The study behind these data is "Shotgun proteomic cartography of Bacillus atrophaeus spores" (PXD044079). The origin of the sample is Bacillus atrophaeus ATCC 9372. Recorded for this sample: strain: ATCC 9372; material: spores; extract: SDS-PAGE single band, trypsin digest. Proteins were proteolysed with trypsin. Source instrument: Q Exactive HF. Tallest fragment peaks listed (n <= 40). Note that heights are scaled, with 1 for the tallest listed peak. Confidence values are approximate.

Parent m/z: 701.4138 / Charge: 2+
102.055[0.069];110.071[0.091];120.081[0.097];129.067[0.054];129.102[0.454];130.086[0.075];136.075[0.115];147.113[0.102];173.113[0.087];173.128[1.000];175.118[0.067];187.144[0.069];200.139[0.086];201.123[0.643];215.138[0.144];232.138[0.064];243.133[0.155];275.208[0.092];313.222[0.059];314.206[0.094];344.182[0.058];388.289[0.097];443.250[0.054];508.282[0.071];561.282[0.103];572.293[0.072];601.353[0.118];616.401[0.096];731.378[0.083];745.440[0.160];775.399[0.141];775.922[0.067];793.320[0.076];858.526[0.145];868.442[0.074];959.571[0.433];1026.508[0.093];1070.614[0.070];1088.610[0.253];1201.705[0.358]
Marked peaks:
147.113,y1
275.208,y2
388.289,y3
616.401,y5
745.440,y6
858.526,y7
959.571,y8
1088.610,y9
1201.705,y10
601.353,y10++
201.123,b2
314.206,b3
443.250,b4
129.102,y1-H2O
130.086,y1-NH3
1070.614,y9-H2O
173.128,a2
187.144,internal-TI-CO
215.138,internal-TI
243.133,internal-LE
344.182,internal-LET
102.055,imm(E)
Peptide: TVLETIELDIKK (very strong)
Molecular formula: C63H112N14O21
Calculated monoisotopic mass: 1400.8126 Da
Precursor mass error: +0.3 ppm
Bond coverage: 9 of 11
From protein: Cardiolipin synthase (BATR1942_16555, A0ABM5M1Y3)
Residues: 358-369
Protein's organism: Bacillus atrophaeus
Probably co-isolated: IAKLEPEALLTGHGIPMTGR (3+, m/z 702.06): y1 175.118, y2 232.138, b3 313.222, y5 561.282, y8 868.442, y10 1026.508